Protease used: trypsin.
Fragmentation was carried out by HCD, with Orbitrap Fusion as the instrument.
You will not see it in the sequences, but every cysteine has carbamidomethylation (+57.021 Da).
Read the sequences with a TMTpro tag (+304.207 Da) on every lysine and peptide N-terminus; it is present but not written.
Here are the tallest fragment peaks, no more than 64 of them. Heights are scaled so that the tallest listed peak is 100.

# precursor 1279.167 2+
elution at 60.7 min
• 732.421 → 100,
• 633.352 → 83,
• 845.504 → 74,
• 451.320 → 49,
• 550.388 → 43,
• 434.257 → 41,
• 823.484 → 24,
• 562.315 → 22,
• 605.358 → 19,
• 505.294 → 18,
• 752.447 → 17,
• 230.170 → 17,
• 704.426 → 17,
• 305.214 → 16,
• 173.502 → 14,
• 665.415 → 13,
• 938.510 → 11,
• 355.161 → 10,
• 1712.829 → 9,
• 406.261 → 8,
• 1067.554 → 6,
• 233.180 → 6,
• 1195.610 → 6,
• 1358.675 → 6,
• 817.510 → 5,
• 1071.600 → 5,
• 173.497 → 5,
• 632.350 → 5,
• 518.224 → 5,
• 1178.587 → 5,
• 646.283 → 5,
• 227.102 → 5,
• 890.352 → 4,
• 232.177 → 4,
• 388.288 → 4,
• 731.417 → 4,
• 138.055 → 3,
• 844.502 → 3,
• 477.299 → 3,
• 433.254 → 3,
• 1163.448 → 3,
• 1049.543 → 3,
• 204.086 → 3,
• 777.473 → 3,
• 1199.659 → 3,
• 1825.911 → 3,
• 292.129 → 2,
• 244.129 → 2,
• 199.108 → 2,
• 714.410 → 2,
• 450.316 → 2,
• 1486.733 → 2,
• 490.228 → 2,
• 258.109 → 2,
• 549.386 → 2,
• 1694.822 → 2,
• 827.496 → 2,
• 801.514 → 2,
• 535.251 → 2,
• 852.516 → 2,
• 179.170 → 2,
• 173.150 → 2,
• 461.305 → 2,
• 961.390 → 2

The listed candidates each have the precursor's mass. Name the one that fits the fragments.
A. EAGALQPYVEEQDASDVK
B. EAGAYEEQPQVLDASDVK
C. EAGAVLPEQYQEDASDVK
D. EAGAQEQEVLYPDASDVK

C
Tally of matched b and y ions: 11 for A, 10 for B, 20 for C and 10 for D.

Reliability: almost certain, 99%
Annotation:
| m/z | ion |
|---|---|
| 199.11 | internal-PE-CO |
| 227.10 | internal-PE |
| 258.11 | internal-EQ |
| 292.13 | internal-QY |
| 305.21 | intact tag |
| 355.16 | internal-PEQ |
| 406.26 | a1 |
| 434.26 | b1 |
| 451.32 | y1 |
| 477.30 | a2 |
| 505.29 | b2 |
| 518.22 | internal-PEQY |
| 550.39 | y2 |
| 562.32 | b3 |
| 605.36 | a4 |
| 633.35 | b4 |
| 646.28 | internal-PEQYQ |
| 665.42 | y3 |
| 704.43 | a5 |
| 714.41 | b5-H2O |
| 732.42 | b5 |
| 752.45 | y4 |
| 817.51 | a6 |
| 823.48 | y5 |
| 827.50 | b6-H2O |
| 845.50 | b6 |
| 938.51 | y6 |
| 1049.54 | y7-H2O |
| 1067.55 | y7 |
| 1071.60 | b8 |
| 1178.59 | y8-NH3 |
| 1195.61 | y8 |
| 1199.66 | b9 |
| 1358.68 | y9 |
| 1486.73 | y10 |
| 1694.82 | y12-H2O |
| 1712.83 | y12 |
| 1825.91 | y13 |